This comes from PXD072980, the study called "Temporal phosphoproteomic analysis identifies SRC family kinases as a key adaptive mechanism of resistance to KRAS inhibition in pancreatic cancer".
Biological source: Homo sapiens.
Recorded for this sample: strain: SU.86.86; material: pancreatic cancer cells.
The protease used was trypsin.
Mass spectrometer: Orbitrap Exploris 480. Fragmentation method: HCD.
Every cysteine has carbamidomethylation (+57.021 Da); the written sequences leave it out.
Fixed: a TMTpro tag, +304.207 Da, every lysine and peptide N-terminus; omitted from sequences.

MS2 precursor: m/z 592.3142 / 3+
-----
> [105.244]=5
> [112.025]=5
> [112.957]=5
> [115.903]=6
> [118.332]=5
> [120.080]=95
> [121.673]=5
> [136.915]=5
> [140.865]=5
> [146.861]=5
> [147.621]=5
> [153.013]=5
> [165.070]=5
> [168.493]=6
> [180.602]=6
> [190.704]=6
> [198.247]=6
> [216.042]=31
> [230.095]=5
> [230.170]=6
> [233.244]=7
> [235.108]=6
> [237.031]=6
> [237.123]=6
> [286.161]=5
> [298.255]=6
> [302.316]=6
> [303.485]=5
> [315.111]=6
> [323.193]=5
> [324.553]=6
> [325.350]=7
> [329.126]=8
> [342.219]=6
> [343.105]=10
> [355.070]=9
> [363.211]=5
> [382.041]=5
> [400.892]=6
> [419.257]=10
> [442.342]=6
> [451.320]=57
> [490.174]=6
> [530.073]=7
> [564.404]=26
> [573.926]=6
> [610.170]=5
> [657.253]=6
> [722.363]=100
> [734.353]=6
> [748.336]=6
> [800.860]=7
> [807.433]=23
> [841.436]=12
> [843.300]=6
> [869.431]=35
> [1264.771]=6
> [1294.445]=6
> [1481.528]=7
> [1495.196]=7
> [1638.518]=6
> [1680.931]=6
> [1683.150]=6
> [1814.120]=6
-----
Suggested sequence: NTSDFVY(ph)LK, 99%
Modifications: phosphorylation on Y7
Molecular formula: C66[13C]14H126N13[15N]4O25P
Intensity explained: 57%
Bond coverage: 6 of 8
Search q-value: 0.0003
Neutral mass: 1773.921 Da
Ion assignments: 722.36 b4, 120.08 imm F, 451.32 y1, 869.43 b5, 216.04 imm Y(ph), 564.40 y2, 807.43 y3, 841.44 a5, 343.11 int. VY(ph), 419.26 b1, 315.11 int. VY(ph)-CO, 490.17 int. FVY(ph)